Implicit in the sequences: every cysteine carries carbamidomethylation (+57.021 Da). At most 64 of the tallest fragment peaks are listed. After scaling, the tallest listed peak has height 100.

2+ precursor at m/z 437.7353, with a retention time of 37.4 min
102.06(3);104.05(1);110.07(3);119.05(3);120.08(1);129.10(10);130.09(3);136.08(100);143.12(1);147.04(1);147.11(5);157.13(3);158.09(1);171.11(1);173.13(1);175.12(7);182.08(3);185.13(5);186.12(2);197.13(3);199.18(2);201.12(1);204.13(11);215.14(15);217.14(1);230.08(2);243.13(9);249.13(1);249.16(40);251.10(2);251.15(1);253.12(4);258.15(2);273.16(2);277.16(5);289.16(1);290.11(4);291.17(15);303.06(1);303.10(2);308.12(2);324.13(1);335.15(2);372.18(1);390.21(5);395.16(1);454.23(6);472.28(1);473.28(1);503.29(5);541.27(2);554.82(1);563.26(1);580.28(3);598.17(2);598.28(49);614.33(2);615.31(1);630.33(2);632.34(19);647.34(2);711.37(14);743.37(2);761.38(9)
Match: LEELTNR
Confidence: 95%
Calculated monoisotopic mass: 873.4556 Da
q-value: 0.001
From protein: Coiled-coil domain-containing protein 6 (CCDC6, Q16204)
Residues: 56-62
Species: Homo sapiens
Residues whose order the peaks leave open: none
Matched peaks: y1 175.12; y2 289.16; y3 390.21; y4 503.29; y5 632.34; y6 761.38; b2 243.13; b3 372.18; y1-NH3 158.09; y5-H2O 614.33; y5-NH3 615.31; y6-H2O 743.37; a2 215.14; immonium E 102.06
Looks chimeric with: YLGSYSGK, charge 2, m/z 437.72; its peaks: y1 147.11; y2 204.13; b2 277.16; y3 291.17; y4 454.23; y6 598.28; y7 711.37

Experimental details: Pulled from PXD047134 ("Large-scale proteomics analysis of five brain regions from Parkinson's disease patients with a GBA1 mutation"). Taxonomy: Homo sapiens. Experimental condition: material: brain tissue; clinical group: idiopathic Parkinson's disease. Enzymatic digestion was performed using trypsin. The peptide ions were fragmented by HCD; the mass spectrometer was Q Exactive HF.